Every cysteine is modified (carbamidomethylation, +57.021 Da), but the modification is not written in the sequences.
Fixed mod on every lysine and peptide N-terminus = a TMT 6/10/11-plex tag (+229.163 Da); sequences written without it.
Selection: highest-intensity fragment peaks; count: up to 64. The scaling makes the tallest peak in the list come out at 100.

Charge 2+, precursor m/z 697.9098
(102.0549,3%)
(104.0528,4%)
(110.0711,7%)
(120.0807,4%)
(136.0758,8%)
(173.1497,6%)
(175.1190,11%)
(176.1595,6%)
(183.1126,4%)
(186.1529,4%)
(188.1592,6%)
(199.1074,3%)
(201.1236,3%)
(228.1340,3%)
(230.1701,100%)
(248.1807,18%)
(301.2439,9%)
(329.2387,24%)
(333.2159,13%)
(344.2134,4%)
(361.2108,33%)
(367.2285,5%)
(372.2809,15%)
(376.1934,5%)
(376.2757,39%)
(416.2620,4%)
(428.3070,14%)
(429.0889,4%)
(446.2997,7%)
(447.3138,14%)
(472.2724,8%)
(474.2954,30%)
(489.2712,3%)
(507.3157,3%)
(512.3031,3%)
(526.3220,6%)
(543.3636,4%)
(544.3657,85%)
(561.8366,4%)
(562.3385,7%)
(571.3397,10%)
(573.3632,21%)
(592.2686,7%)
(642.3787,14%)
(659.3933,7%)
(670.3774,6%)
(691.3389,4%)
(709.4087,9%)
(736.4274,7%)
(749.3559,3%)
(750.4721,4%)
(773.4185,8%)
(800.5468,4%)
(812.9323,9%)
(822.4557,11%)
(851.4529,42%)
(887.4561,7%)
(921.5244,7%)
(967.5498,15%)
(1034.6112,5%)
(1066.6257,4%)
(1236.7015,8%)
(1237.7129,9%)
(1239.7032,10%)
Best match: MLVYDPAK (confidence 0.99)
Monoisotopic mass: 1393.8045 Da; Error: +0.4 ppm; Bonds covered: 7 of 7; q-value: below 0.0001; Taxon: Rattus norvegicus; Stretches of unproven order: none
Matched peaks: whole tag (230.1701) | y3 (544.3657) | b5 (851.4529) | y1 (376.2757) | b1 (361.2108) | b2 (474.2954) | b3 (573.3632) | y2 (447.3138) | a1 (333.2159) | y5 (822.4557) | Y immonium (136.0758) | y4 (659.3933) | y6 (921.5244) | b4 (736.4274) | a2 (446.2997) | y7 (1034.6112) | M immonium (104.0528)

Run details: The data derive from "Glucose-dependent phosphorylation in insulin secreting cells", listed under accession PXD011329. The sample was prepared from Rattus norvegicus. The sample: strain: INS-1E; material: cell lysate; medium: Krebs-Ringer bicarbonate HEPES buffer; multiplexed conditions: high glucose 16.7 mM and low glucose 2.5 mM at 5, 30 and 60 min. The digest was prepared with trypsin. Instrument = LTQ Orbitrap Elite.